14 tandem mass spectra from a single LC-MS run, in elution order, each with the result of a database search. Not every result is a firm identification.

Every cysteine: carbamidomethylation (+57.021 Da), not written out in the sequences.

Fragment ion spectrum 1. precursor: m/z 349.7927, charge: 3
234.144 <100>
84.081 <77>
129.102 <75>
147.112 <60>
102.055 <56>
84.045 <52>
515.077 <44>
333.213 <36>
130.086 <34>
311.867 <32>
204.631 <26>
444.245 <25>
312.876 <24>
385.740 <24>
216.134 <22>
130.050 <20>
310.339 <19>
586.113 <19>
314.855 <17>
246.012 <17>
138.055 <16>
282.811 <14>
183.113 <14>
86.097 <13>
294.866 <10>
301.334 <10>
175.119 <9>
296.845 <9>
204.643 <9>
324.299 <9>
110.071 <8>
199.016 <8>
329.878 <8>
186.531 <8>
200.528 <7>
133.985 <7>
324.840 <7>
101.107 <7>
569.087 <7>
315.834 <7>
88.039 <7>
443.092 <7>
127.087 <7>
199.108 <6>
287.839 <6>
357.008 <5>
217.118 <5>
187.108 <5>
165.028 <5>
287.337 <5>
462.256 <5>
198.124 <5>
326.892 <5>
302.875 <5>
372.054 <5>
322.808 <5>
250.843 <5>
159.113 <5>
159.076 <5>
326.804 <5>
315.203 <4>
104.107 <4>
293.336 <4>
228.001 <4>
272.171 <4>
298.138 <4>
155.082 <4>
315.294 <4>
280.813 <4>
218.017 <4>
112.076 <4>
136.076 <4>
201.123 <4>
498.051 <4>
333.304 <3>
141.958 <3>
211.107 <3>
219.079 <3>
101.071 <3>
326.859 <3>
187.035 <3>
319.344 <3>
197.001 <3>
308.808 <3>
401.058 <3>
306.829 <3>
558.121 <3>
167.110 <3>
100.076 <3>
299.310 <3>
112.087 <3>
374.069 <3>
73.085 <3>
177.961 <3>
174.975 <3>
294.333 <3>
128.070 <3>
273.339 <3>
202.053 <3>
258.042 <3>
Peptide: AM(+15.99)QDAEVSK with an iron(III) ion in place of three protons (+52.911 Da) (unlocalised)
P(correct): 90%
Also possible: n/a
Explained peaks:
y2	234.144
imm(K-NH3)	84.081
y1-H2O	129.102
y1	147.112
imm(E)	102.055
imm(E-H2O)	84.045
b4	515.077
y3	333.213
y1-NH3	130.086
y4-H2O	444.245
y2-H2O	216.134
b5	586.113
imm(K)	101.107
b5-NH3	569.087
y2-NH3	217.118
y4	462.256
y3-H2O	315.203
b2-CH4SO	155.082
b4-NH3	498.051
b2	219.079
imm(Q)	101.071
a5	558.121
y3²⁺	167.110

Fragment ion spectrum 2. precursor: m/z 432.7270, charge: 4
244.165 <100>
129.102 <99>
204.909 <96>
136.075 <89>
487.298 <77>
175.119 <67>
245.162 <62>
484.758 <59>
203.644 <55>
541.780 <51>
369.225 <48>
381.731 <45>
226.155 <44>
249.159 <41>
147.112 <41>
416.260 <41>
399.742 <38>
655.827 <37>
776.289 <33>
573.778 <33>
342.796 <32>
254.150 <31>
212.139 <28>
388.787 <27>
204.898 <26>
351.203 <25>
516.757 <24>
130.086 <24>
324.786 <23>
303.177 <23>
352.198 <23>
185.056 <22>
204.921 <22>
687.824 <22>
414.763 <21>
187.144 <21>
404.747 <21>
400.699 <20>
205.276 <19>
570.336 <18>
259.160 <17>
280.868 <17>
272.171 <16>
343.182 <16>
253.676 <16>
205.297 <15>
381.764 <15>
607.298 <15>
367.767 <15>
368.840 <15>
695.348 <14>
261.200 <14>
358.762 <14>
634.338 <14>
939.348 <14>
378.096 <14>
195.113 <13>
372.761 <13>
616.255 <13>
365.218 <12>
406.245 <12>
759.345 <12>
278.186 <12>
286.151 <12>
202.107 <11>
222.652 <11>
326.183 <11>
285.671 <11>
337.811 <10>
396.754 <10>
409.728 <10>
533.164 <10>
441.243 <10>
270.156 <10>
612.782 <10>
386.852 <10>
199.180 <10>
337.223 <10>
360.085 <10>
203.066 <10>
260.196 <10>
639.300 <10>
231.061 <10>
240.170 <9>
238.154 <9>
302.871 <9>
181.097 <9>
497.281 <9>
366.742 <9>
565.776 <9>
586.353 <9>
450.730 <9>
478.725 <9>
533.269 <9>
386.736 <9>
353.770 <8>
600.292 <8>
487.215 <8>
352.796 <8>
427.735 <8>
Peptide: KKPPMNSMR(+28.03)GGM(+15.99)PPR
P(correct): 50%
Also possible: KKPPMNSM(+15.99)R(+28.03)GGMPPR, 35%; something unlisted, 15%
Explained peaks for the leading candidate:
b2²⁺	129.102
y1	175.119
y9-CH4SO²⁺	484.758
y10-CH4SO²⁺	541.780
y3	369.225
b4²⁺	226.155
y12-CH4SO²⁺	655.827
y10²⁺	573.778
y9²⁺	516.757
y3-NH3	352.198
y12²⁺	687.824
y2	272.171
y11-CH4SO²⁺	607.298
b3-NH3	337.223
y11²⁺	639.300
b2-NH3	240.170

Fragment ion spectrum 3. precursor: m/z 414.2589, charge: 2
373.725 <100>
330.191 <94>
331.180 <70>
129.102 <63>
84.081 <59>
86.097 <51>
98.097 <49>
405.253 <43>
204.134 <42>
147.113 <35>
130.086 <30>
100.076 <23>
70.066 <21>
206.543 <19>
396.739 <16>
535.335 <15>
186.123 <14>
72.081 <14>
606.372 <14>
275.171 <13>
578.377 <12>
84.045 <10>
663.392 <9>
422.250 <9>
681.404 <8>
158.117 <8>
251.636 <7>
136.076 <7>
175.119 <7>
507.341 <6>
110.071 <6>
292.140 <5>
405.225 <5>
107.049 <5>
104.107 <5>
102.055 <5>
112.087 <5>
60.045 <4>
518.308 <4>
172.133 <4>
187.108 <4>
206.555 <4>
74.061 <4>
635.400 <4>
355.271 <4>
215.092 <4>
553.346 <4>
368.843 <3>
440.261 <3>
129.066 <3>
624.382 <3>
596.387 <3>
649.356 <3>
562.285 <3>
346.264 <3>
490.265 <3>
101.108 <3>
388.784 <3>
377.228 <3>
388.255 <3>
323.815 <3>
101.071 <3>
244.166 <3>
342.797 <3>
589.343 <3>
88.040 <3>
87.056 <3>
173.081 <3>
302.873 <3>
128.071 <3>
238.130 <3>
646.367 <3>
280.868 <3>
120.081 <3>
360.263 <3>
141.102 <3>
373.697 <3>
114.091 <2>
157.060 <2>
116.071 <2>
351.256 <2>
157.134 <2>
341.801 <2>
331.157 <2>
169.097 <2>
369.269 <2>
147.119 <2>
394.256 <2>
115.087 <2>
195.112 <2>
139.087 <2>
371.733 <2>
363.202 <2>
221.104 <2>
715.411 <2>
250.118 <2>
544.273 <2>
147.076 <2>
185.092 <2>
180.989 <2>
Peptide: (+42.01)-AIGRIAGK
P(correct): 90%
Also possible: n/a
Explained peaks:
y1-H2O	129.102
imm(K-NH3)	84.081
imm(L/I)	86.097
prec-H2O²⁺	405.253
y2	204.134
y1	147.113
y1-NH3	130.086
b5-H2O	535.335
y2-H2O	186.123
b6-H2O	606.372
y3	275.171
b7-H2O	663.392
b4-H2O	422.250
b7	681.404
imm(R-NH3)	112.087
y2-NH3	187.108
b5	553.346
b4	440.261
b6	624.382
a6	596.387
imm(K)	101.108
y4	388.255

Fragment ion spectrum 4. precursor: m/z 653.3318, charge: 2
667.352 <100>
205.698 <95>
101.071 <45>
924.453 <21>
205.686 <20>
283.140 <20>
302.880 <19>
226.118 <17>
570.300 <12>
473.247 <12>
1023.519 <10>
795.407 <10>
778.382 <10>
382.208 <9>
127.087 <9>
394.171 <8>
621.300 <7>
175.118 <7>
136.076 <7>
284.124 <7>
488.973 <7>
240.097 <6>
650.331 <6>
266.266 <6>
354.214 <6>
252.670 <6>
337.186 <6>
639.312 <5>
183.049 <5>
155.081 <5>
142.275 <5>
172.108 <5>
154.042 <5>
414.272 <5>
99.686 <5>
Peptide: GPQVQ(+0.98)QPPPSNR
P(correct): 95%
Also possible: n/a
Explained peaks:
y6	667.352
imm(Q)	101.071
y8	924.453
b3	283.140
internal PQ	226.118
y5	570.300
y4	473.247
y9	1023.519
y7	795.407
y7-NH3	778.382
b4	382.208
a2	127.087
b6-H2O	621.300
y1	175.118
y6-NH3	650.331
a4	354.214
b6	639.312
b2	155.081

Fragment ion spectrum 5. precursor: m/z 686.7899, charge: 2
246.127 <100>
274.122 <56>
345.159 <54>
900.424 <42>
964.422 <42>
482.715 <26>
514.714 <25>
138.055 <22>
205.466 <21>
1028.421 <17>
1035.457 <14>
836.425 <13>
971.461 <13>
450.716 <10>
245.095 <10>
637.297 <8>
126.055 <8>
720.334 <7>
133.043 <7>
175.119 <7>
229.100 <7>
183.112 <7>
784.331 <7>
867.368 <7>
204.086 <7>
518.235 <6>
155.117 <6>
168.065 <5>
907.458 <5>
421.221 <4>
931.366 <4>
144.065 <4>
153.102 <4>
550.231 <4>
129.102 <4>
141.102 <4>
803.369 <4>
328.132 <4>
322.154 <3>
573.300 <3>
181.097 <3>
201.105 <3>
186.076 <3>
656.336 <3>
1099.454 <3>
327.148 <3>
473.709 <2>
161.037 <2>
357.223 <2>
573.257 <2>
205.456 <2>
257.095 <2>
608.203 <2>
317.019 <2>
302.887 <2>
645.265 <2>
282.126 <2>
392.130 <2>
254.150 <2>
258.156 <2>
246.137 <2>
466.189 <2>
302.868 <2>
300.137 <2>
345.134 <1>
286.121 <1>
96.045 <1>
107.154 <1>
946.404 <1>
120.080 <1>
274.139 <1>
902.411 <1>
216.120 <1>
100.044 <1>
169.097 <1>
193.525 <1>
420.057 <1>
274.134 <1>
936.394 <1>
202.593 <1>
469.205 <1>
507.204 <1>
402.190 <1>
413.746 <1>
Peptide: CLAPMM(+31.99)SEVM(+15.99)R
P(correct): 60%
Also possible: CLAPM(+31.99)MSEVM(+15.99)R, 30%
Explained peaks for the leading candidate:
a2	246.127
b2	274.122
b3	345.159
y8-CH4SO	964.422
y8-CH4SO²⁺	482.715
y8²⁺	514.714
y8	1028.421
y9-CH4SO	1035.457
y5	637.297
a1	133.043
y1	175.119
internal PM	229.100
y7-CH4SO	867.368
y9-CH4SO²⁺	518.235
y3	421.221
y7	931.366
y9²⁺	550.231
internal AP-CO	141.102
y2	322.154
y5-CH4SO	573.300
internal PM-CO	201.105
y9	1099.454
b3-H2O	327.148
y3-CH4SO	357.223
b5	573.257
internal PMM(+31.99)SE	608.203
internal PMM(+31.99)	392.130
y2-CH4SO	258.156
y7²⁺	466.189
internal APM	300.137
internal AP	169.097

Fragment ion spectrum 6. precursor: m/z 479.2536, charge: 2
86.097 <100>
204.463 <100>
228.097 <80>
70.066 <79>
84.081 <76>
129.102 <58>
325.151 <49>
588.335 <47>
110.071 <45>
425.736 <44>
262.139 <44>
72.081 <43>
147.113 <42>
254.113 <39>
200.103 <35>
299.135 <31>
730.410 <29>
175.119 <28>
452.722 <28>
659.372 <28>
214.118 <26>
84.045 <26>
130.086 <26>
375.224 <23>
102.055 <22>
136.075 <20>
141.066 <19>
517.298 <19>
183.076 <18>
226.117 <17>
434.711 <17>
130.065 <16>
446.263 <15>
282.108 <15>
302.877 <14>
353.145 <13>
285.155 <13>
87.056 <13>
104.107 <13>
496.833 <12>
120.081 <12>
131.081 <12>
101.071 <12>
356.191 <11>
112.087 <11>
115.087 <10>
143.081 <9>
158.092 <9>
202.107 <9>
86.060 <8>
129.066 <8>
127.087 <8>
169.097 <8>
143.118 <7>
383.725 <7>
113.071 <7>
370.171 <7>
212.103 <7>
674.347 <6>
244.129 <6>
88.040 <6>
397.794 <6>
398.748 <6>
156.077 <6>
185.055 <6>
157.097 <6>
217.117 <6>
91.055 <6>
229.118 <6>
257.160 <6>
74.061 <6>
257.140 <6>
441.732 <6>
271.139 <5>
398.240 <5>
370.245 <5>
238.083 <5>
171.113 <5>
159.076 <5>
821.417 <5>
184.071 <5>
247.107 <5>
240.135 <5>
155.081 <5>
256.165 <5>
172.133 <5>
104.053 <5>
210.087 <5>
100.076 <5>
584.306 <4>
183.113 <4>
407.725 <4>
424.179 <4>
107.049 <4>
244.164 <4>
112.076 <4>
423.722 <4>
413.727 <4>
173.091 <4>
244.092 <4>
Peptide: (+26.02)-SNAAAAALDK
P(correct): 85%
Also possible: something unlisted, 15%
Explained peaks:
imm(L/I)	86.097
b2	228.097
imm(K-NH3)	84.081
y1-H2O	129.102
y6	588.335
y2	262.139
y1	147.113
a2	200.103
b3	299.135
y8	730.410
y7	659.372
internal AAA	214.118
y1-NH3	130.086
y3	375.224
y5	517.298
y4	446.263
b3-NH3	282.108
b4-NH3	353.145
internal AAAA	285.155
imm(N)	87.056
a1	86.060
b4	370.171
y2-H2O	244.129
imm(D)	88.040
a3	271.139
internal AAL	256.165
b2-H2O	210.087
b5-NH3	424.179
y9-H2O²⁺	413.727

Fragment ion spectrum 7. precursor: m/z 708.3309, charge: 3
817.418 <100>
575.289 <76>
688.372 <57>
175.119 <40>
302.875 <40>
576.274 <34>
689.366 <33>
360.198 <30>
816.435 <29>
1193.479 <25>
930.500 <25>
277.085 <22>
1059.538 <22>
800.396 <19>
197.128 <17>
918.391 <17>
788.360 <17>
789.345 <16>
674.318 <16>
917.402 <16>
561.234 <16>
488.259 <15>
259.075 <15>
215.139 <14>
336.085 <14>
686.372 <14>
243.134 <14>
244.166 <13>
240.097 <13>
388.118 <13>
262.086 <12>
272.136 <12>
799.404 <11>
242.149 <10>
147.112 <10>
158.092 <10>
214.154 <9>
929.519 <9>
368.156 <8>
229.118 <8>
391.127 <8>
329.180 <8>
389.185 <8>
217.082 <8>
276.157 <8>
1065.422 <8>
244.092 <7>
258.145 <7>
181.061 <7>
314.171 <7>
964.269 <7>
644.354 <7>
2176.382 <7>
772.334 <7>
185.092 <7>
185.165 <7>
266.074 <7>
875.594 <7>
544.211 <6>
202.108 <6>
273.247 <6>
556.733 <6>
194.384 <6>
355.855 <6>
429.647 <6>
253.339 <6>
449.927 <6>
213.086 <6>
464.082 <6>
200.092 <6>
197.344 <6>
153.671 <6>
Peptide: KMEGDLNEM(+15.99)EIQ(+0.98)LSQANR
P(correct): 95%
Also possible: n/a
Explained peaks:
y7	817.418
y5	575.289
y6	688.372
y1	175.119
y3	360.198
b10	1193.479
y8	930.500
internal EM(+15.99)	277.085
y9	1059.538
y7-NH3	800.396
b7	788.360
b6	674.318
b8	917.402
b5	561.234
y4	488.259
internal EM(+15.99)-H2O	259.075
internal EI-CO	215.139
internal EI	243.134
y2-NH3	272.136
y7-H2O	799.404
y1-NH3	158.092
internal DL	229.118
internal NEM(+15.99)	391.127
internal LSQ	329.180
b3	389.185
internal NE	244.092
b5-NH3	544.211

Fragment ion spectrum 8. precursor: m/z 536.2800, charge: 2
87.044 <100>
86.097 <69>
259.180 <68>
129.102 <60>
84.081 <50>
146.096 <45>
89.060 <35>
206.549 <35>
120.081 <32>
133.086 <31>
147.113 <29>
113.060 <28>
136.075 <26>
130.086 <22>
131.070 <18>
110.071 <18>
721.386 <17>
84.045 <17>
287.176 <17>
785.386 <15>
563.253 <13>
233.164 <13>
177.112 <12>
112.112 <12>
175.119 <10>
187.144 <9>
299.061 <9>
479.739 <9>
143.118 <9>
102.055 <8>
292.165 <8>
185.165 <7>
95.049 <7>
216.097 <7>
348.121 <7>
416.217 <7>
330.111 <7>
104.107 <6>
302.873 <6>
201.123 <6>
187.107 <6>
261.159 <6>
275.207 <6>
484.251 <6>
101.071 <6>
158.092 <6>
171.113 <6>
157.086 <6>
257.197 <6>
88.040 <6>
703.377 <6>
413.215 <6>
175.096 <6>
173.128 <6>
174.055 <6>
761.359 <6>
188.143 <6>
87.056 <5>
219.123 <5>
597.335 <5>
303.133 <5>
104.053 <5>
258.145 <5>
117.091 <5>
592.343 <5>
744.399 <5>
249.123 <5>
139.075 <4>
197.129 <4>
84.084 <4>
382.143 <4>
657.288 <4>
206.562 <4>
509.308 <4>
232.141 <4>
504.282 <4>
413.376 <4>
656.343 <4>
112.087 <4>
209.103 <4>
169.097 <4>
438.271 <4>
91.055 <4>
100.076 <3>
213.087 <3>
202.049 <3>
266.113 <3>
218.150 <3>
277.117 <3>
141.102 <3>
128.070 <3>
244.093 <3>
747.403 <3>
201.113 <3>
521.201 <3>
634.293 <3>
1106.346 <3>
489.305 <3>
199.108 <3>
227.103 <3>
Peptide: (+26.02)-LFEM(+15.99)AYKK
P(correct): 65%
Also possible: something unlisted, 35%
Explained peaks:
imm(L/I)	86.097
a2	259.180
y1-H2O	129.102
imm(K-NH3)	84.081
imm(F)	120.081
y1	147.113
imm(Y)	136.075
y1-NH3	130.086
y6-CH4SO	721.386
imm(E-H2O)	84.045
b2	287.176
y6	785.386
b4	563.253
a1	112.112
imm(E)	102.055
internal EM(+15.99)A	348.121
b3	416.217
internal EM(+15.99)A-H2O	330.111
y2	275.207
y2-H2O	257.197
imm(M)	104.053
y5-CH4SO	592.343
internal M(+15.99)AY	382.143
y4	509.308
prec-CH4SO²⁺	504.282
y5	656.343
y3	438.271
b5	634.293

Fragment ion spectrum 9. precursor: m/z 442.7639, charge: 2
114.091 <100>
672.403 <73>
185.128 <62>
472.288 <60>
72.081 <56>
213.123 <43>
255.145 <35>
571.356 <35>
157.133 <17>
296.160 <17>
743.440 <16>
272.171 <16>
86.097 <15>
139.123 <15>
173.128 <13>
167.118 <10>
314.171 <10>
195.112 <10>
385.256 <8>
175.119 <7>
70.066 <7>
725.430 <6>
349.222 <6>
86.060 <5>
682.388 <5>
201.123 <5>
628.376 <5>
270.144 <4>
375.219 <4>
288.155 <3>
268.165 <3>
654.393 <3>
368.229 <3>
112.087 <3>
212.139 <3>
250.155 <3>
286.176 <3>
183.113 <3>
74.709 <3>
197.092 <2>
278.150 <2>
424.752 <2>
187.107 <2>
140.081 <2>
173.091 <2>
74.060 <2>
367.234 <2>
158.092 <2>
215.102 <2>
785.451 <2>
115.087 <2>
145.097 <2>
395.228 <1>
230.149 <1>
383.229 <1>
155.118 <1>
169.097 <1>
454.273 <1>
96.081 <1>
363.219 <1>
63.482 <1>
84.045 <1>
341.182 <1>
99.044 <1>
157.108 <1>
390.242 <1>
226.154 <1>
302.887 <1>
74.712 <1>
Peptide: (+42.01)-VATVSLPR
P(correct): 85%
Also possible: something unlisted, 15%
Explained peaks:
a1	114.091
y6	672.403
a2	185.128
y4	472.288
imm(V)	72.081
b2	213.123
y2-NH3	255.145
y5	571.356
b3-H2O	296.160
y7	743.440
y2	272.171
imm(L/I)	86.097
internal TV-CO	173.128
b3	314.171
b2-H2O	195.112
y3	385.256
y1	175.119
imm(P)	70.066
y7-H2O	725.430
internal TV	201.123
internal TVS-H2O	270.144
internal TVS	288.155
y6-H2O	654.393
y3-NH3	368.229
imm(R-NH3)	112.087
internal TV-H2O	183.113
internal VS	187.107
internal AT	173.091
imm(T)	74.060
y1-NH3	158.092
internal AT-CO	145.097
b4-H2O	395.228
internal VS-H2O	169.097
y4-H2O	454.273
y7-H2O²⁺	363.219
y1-H2O	157.108

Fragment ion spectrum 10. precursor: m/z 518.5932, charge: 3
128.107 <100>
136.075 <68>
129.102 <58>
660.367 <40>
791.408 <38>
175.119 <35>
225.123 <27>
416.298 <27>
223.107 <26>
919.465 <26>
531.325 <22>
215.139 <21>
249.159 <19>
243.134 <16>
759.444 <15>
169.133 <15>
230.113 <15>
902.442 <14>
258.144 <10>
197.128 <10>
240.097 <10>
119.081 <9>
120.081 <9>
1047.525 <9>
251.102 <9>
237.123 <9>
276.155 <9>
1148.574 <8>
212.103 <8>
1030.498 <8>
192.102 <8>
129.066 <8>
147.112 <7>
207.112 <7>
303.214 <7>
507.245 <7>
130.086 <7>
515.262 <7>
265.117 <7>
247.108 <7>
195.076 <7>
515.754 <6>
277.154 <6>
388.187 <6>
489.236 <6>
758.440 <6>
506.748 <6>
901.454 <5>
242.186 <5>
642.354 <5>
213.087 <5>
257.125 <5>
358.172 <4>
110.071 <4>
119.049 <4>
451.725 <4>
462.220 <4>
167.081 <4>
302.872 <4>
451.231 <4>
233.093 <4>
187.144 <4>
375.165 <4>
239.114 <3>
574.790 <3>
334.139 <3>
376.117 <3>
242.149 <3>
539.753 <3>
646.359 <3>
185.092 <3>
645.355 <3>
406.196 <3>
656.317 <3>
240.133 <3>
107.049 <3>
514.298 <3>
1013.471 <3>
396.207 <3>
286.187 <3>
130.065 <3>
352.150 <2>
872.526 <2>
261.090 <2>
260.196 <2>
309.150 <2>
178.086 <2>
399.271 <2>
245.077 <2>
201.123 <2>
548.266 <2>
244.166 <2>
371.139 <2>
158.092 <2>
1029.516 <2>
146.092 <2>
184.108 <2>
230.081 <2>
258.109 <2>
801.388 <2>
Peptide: (+42.01)-LSYTQQMEDLKR
P(correct): 90%
Also possible: n/a
Explained peaks:
a1	128.107
imm(Y)	136.075
y5	660.367
y6	791.408
y1	175.119
b2-H2O	225.123
y3	416.298
internal SY-CO	223.107
y7	919.465
y4	531.325
a2	215.139
b2	243.134
internal TQ	230.113
y7-NH3	902.442
y8	1047.525
internal SY	251.102
internal YT-CO	237.123
y9	1148.574
internal TQ-H2O	212.103
y8-NH3	1030.498
y2	303.214
b4	507.245
y8-H2O²⁺	515.262
internal YT	265.117
internal YT-H2O	247.108
y8-NH3²⁺	515.754
b3-H2O	388.187
b4-H2O	489.236
y7-H2O	901.454
internal LK	242.186
y5-H2O	642.354
internal QQ	257.125
internal TQQ	358.172
y7-NH3²⁺	451.725
y7-H2O²⁺	451.231
internal ME-CO	233.093
y9²⁺	574.790
internal SYT-H2O	334.139
internal MED	376.117
b3	406.196
y10²⁺	656.317
y4-NH3	514.298
y6²⁺	396.207
y2-NH3	286.187
internal SYT	352.150
internal ME	261.090
y3-NH3	399.271
internal ED	245.077
y1-NH3	158.092
y8-H2O	1029.516

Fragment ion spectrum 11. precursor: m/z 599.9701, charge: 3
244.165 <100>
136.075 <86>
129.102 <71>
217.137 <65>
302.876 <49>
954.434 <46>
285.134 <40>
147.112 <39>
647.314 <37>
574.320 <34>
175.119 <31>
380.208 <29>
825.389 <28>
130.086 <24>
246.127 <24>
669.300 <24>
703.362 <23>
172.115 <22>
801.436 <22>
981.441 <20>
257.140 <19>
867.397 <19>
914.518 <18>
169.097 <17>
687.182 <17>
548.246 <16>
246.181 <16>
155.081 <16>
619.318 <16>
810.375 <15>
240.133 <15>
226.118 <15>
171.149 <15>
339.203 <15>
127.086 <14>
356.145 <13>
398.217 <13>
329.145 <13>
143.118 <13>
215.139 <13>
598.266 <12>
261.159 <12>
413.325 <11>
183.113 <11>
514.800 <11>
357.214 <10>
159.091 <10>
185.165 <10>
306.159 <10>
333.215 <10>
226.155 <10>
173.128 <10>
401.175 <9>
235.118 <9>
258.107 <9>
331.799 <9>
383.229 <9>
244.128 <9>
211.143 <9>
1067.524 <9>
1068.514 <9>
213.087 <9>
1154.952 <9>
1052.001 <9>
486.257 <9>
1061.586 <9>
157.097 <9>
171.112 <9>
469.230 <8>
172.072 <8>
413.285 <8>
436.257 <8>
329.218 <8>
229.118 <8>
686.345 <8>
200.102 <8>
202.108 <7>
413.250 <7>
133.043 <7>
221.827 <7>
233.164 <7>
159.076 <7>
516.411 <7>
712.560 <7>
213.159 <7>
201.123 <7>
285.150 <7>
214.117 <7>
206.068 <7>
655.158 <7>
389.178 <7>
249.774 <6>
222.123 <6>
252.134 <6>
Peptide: ERDFVYGNLEAQEVK with an M+1 precursor
P(correct): 90%
Also possible: n/a
Explained peaks:
imm(Y)	136.075
y1-H2O	129.102
y1	147.112
b5	647.314
y5	574.320
y1-NH3	130.086
y6	703.362
b8	981.441
b7	867.397
b4	548.246
y2	246.181
a5	619.318
b6	810.375
internal EAQ	329.145
y3-H2O	357.214
b3	401.175
y4-NH3	486.257

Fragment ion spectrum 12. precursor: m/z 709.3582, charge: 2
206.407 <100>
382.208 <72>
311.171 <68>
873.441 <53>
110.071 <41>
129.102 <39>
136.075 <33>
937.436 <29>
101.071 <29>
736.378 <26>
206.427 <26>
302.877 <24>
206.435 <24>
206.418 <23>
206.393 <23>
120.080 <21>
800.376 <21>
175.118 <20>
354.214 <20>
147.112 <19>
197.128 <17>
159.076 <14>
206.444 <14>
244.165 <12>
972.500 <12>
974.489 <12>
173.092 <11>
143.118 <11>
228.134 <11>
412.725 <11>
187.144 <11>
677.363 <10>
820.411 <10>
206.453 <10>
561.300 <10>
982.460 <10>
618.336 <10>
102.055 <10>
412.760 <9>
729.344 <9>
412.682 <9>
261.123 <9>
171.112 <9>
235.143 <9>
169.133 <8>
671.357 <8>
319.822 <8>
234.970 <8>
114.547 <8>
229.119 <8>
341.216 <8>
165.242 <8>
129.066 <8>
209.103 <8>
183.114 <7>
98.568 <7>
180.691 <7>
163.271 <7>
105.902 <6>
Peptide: (+26.02)-LGNAVHAMIM(+15.99)YR
P(correct): 80%
Also possible: (+26.02)-LGNAVHAM(+15.99)IMYR, 10%
Explained peaks for the leading candidate:
b4	382.208
b3	311.171
y7-CH4SO	873.441
imm(H)	110.071
imm(Y)	136.075
y7	937.436
y6-CH4SO	736.378
y6	800.376
y1	175.118
a4	354.214
b2	197.128
y8-CH4SO	972.500
b8	820.411
b6	618.336
y5	729.344
a2	169.133
b7-H2O	671.357

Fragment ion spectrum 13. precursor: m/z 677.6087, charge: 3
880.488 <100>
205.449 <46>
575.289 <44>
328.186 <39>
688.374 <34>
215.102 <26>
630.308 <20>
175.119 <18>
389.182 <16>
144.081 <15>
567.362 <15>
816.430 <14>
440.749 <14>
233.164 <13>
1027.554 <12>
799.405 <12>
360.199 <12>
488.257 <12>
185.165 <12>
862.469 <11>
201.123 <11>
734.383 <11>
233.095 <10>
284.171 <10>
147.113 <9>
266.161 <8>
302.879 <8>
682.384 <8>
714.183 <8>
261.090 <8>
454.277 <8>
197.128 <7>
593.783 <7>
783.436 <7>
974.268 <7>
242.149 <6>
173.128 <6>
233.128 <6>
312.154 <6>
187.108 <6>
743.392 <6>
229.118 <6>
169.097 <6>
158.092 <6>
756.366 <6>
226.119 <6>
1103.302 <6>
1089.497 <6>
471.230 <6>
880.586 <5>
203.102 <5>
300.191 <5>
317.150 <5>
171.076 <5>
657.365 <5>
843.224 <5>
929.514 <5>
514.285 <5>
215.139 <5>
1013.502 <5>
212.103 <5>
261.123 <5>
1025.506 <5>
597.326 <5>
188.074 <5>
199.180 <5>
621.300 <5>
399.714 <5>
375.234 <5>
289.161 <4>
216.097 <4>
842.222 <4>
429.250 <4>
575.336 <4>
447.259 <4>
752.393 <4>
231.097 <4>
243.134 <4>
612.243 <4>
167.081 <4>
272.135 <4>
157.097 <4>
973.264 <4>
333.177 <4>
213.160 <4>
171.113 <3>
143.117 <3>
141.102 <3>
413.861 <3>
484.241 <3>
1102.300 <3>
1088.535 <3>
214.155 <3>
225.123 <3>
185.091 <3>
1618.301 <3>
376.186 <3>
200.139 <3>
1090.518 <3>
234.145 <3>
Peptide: MEGDLNEMEIQLSQANR + an iron(III) ion in place of three protons (+52.911 Da) (site open)
P(correct): 90%
Also possible: n/a
Explained peaks:
y5	575.289
y6	688.374
y1	175.119
y7	816.430
y7-NH3	799.405
y3	360.199
y4	488.257
a2	233.095
b2	261.090
y1-NH3	158.092
y4-NH3	471.230
y8	929.514
y7-H2O²⁺	399.714
y2	289.161
b7	842.222
y2-NH3	272.135
b8	973.264
b9	1102.300

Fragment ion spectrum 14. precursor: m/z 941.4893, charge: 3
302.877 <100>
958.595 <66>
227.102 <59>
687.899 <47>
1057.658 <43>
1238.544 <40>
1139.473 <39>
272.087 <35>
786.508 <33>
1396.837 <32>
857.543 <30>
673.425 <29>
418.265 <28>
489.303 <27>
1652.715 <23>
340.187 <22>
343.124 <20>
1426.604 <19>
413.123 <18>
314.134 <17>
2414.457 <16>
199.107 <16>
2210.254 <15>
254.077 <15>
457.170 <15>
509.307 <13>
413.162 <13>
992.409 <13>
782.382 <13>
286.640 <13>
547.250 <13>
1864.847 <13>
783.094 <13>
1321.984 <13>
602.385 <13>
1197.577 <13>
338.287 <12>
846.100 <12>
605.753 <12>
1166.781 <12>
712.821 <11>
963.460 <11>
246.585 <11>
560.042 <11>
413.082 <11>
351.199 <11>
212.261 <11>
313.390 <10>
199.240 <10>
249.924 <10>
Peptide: (+42.01)-NDANPETHAFVTSPEIVTALAIAGTLK
P(correct): 85%
Also possible: something unlisted, 15%
Explained peaks:
y10	958.595
internal PE	227.102
y11	1057.658
b11	1238.544
b10	1139.473
b2	272.087
y8	786.508
y14	1396.837
y9	857.543
y7	673.425
y4	418.265
y5	489.303
b15	1652.715
internal PEI	340.187
b3	343.124
internal SPE	314.134
internal PE-CO	199.107
b2-H2O	254.077
b4	457.170
b9	992.409
y6	602.385

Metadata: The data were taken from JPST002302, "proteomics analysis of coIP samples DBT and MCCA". Material from Mus musculus was analysed. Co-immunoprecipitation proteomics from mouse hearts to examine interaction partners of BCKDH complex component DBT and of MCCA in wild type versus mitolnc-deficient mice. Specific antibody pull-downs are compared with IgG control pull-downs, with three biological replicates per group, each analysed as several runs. Sample conditions: genotype: wild type; treatment: IgG control pull-down. The peptides come from proteins digested with trypsin. The measurements used Q Exactive as the mass spectrometer and HCD for fragmentation.